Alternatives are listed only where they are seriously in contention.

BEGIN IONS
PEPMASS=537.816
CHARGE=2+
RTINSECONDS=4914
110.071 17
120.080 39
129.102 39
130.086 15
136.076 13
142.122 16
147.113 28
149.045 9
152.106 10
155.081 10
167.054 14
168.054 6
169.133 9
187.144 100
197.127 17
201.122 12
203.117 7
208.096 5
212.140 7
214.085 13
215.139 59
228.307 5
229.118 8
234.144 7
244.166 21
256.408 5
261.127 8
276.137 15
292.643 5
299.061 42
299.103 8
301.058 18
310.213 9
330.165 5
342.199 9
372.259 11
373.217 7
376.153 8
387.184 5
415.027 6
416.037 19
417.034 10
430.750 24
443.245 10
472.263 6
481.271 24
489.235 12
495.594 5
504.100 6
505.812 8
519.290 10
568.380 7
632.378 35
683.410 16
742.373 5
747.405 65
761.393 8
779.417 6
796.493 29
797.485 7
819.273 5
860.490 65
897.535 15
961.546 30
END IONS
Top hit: LTLDLM(ox)KPK
Est. probability: 0.99
Chemical formula: C48H87N11O14S; Matched intensity: 67%; Protein: Ankyrin repeat domain-containing protein 13A (ANKRD13A, Q8IZ07); Position in protein: 211-219; Neutral mass: 1073.617 Da; Order not shown by the fragments: none
Peak annotations:
129.102: y1-H2O
130.086: y1-NH3
147.113: y1
187.144: a2
197.127: b2-H2O
201.122: int(LD-CO)
215.139: b2
229.118: int(LD)
244.166: y2
261.127: int(LM(ox))
276.137: int(M(ox)K)
310.213: b3-H2O
330.165: int(TLD)
342.199: int(LDL)
372.259: y3
376.153: int(DLM(ox))
430.750: y7++
443.245: b4
472.263: y8-H2O++
481.271: y8++
489.235: int(LDLM(ox))
505.812: p-CH4SO++
519.290: y4
568.380: y5-CH4SO
632.378: y5
683.410: y6-CH4SO
747.405: y6
796.493: y7-CH4SO
860.490: y7
897.535: y8-CH4SO
961.546: y8

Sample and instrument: The material is from Homo sapiens. Protease for the digest: trypsin. MS/MS fragmentation: HCD.